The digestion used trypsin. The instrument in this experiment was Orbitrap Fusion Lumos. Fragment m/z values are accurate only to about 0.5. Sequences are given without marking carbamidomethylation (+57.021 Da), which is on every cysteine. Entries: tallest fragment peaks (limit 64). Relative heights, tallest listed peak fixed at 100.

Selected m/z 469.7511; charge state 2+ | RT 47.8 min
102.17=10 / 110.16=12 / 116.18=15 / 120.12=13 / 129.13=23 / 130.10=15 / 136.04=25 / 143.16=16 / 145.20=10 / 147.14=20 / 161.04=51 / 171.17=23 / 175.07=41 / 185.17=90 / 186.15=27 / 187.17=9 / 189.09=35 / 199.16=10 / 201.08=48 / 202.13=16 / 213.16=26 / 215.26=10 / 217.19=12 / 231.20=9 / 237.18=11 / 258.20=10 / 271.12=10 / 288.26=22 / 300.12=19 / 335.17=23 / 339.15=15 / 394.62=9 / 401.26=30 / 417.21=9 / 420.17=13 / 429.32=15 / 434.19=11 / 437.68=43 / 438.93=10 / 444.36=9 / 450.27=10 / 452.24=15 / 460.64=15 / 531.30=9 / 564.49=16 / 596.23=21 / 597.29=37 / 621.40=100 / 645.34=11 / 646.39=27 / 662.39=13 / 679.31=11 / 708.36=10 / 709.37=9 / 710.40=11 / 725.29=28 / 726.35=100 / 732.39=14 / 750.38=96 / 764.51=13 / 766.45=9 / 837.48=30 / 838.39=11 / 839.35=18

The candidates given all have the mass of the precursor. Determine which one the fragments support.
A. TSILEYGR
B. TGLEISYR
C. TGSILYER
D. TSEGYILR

Choose D, TSEGYILR.

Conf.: high, 99%
Labelled peaks: y5 = 621.40 | y6 = 750.38 | a2 = 161.04 | y1 = 175.07 | b2 = 189.09 | y7 = 837.48 | y3 = 401.26 | immonium Y = 136.04 | b2-H2O = 171.17 | y2 = 288.26 | b3-H2O = 300.12 | y4 = 564.49 | y6-H2O = 732.39 | y7 iso1 = 838.39